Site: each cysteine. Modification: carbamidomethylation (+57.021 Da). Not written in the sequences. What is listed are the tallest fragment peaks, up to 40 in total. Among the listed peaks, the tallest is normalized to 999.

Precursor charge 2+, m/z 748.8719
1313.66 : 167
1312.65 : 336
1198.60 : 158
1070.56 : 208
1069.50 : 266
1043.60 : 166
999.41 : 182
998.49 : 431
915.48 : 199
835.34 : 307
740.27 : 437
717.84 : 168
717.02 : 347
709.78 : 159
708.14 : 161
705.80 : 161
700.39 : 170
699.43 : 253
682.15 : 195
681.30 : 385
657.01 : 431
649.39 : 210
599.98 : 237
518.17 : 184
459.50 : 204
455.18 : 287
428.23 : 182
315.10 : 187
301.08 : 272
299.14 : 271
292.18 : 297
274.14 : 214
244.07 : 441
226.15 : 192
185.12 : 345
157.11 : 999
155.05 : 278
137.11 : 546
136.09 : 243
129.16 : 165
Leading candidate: AINEAYK[Label:13C(6)15N(2)]EDYHK[Label:13C(6)15N(2)]
Estimated confidence: 99%
Mods: a heavy SILAC label on K7 and a heavy SILAC label on K12; Calculated mass: 1495.7278 Da; Precursor error: +1.0 ppm; Organism: Homo sapiens; Observed mass: 1495.729 Da; Order not shown by the fragments: A1-I2, E8-D9
Interpreted peaks:
- y1, 155.05
- y2, 292.18
- y3, 455.18
- y5, 699.43
- y6, 835.34
- y7, 998.49
- y8, 1069.50
- y9, 1198.60
- y9++, 599.98
- y10, 1312.65
- y10++, 657.01
- b2, 185.12
- b3, 299.14
- b4, 428.23
- y1-H2O, 137.11
- y2-H2O, 274.14
- y5-H2O, 681.30
- a2, 157.11
- precursor-H2O++, 740.27
- Y immonium, 136.09
- y5-H2O iso1, 682.15
- y7 iso1, 999.41
- y8 iso1, 1070.56
- y10 iso1, 1313.66

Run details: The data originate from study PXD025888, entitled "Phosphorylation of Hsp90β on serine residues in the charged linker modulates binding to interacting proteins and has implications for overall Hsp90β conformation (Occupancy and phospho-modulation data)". Sample origin: Homo sapiens. MS used: Orbitrap Fusion. The fragment scans are low resolution (about ±0.5 m/z).